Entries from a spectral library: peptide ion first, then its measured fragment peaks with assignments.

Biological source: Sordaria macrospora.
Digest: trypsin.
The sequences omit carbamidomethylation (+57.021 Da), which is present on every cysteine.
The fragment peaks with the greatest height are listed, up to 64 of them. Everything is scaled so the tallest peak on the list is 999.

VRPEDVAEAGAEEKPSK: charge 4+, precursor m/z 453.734
129.066 47 AG internal
129.102 122 y1-H2O+
130.086 19 y1-NH3+
147.113 45 y1+
155.081 78
173.092 160 AE-CO internal
180.101 28
183.076 46 AE-H2O internal
197.542 23
200.102 16 AGA internal
201.087 169 AE internal
209.102 11
227.101 13 PE internal
234.144 41 y2+
239.150 101 b2-NH3+
240.133 37 EK-H2O internal
256.176 68 b2+
258.107 33 EAG internal
258.142 12 EK internal
259.092 24 EE internal
272.125 12 AEA internal
283.138 28
299.153 32 b5++
301.813 41
311.136 48
313.186 15 y3-H2O+
329.144 25 AEAG internal
331.197 196 y3+
342.129 62 PED internal
348.683 24 b6++
350.186 29 y6-H2O++
377.695 15
387.147 19 GAEE internal
459.300 59
477.733 14
482.271 33 b4+
486.294 12
498.229 12 RPED internal
502.295 17
514.256 127 y10-H2O++
525.313 44
570.325 14 y5-H2O+
579.282 12 b5-H2O+
588.336 87 y5+
597.298 999 b5+
617.321 25
646.320 33
668.364 99
696.368 376 b6+
699.365 66 y6-H2O+
717.375 134 y6+
739.406 15 a7+
767.403 110 b7+
788.412 121 y7+
845.435 345 y8+
846.423 26
896.438 35 b8+
906.538 43
916.472 371 y9+
917.463 17
1045.511 54 y10+
1082.548 20
1116.547 82 y11+
1340.654 74
Estimated probability: 99%

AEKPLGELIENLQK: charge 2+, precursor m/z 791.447
120.081 22
129.102 999 y1-H2O+
130.086 28 y1-NH3+
136.076 20
147.113 63 y1+
155.082 15
159.091 28
173.092 42 a2+
183.149 52 PL-CO internal
200.104 14
201.087 38 b2+
211.145 30 PL internal
226.156 13 KP internal
228.135 19 NL internal
240.134 142
257.161 33 y2-H2O+
258.145 62 y2-NH3+
275.172 40 y2+
284.103 22
311.173 25 b3-H2O+
329.185 25 b3+
339.242 23 KPL internal
388.258 19 y3+
397.209 47 PLGE internal
426.234 29 b4+
502.298 88 y4+
510.293 48 PLGEL internal
539.322 33 b5+
623.380 36 PLGELI internal
627.358 88 y11++
631.342 105 y5+
641.294 29
691.407 230 y12++
725.381 26 b7+
734.317 116
744.429 71 y6+
751.474 20
752.424 48
769.407 17
838.474 29 b8+
849.450 16
857.508 94 y7+
866.463 44
951.556 52 b9+
979.546 68
986.546 53 y8+
1043.574 283 y9+
1049.492 19
1080.605 14 b10+
1090.584 20
1107.620 60
1113.485 32
1128.494 23
1156.650 115 y10+
1194.664 34
1217.575 13
1235.685 73 y11-H2O+
1253.709 991 y11+
1254.684 43
1281.583 31
1307.731 33 b12+
1363.803 58 y12-H2O+
1381.825 15 y12+
1563.873 23
Estimated probability: 99%

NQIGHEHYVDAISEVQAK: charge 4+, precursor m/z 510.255
147.113 43 y1+
183.113 32
189.087 82 SE-CO internal
200.103 29 QA internal
201.123 26 y2-NH3+
209.054 31
211.108 29
217.082 156 SE internal
218.150 126 y2+
226.082 78 b2-NH3+
228.134 84 VQ internal
243.108 229 b2+
249.159 34
292.128 82
299.170 28 QIG internal
316.150 54 SEV internal
328.197 90 a3+
329.181 120 y3-NH3+
339.165 42 b3-NH3+
346.209 117 y3+
356.192 44 b3+
377.218 29
378.165 26 YVD internal
444.208 31 SEVQ internal
445.276 373 y4+
465.707 38
490.722 26
506.303 28
515.237 62
517.272 103
522.249 37
531.738 32
556.312 55 y5-H2O+
557.765 35
564.312 54
574.321 169 y5+
579.752 29
589.256 28
597.771 84
616.341 270
624.264 57 b11-NH3++
633.292 57
643.335 47 y6-H2O+
661.348 899 y6+
729.425 139
737.337 38
781.337 45
788.370 66 b14-H2O++
816.373 330 b7+
838.345 161
892.485 27
909.391 56
949.482 28
951.428 289
979.433 251 b8+
1022.458 66
1050.510 52 a9+
1078.507 118 b9+
1159.489 100
1176.501 124 b10-NH3+
1193.526 999 b10+
1236.570 76 a11+
1264.577 458 b11+
1299.602 71
Estimated probability: 99%

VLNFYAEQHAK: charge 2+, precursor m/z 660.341
110.071 78 immonium H
120.081 88 immonium F
129.102 19 y1-H2O+
130.086 23 y1-NH3+
136.075 99 immonium Y
147.113 40 y1+
175.119 22
185.165 899 a2+
196.462 108
209.103 46 HA internal
213.160 482 b2+
218.149 82 y2+
228.134 160 LN internal
234.124 369 NF-CO internal
262.118 143 NF internal
283.144 19 FY-CO internal
301.796 91
301.838 34
308.170 79
311.137 23 FY internal
327.202 346 b3+
337.196 19 y3-H2O+
355.208 253 y3+
375.202 75 LNF internal
402.574 21
407.237 22
425.183 95 NFY internal
445.244 33
446.273 64 a4+
448.230 21
465.254 24 y4-H2O+
466.202 41 AEQH internal
474.271 39 b4+
483.268 154 y4+
493.243 52
497.243 95 y8++
537.240 88
547.292 21
554.259 85 y9++
592.307 34
602.277 26
610.798 34 y10++
612.310 201 y5+
625.261 23
629.270 49
634.177 27
683.347 753 y6+
700.299 107
776.330 36
816.822 47
828.391 35 y7-H2O+
829.376 68 y7-NH3+
846.411 999 y7+
847.379 42
890.374 60
961.415 54
975.453 45
993.476 504 y8+
1003.452 31
1072.467 34
1090.484 112 y9-NH3+
1107.275 21
1107.524 614 y9+
1203.578 34 y10-NH3+
Estimated probability: 99%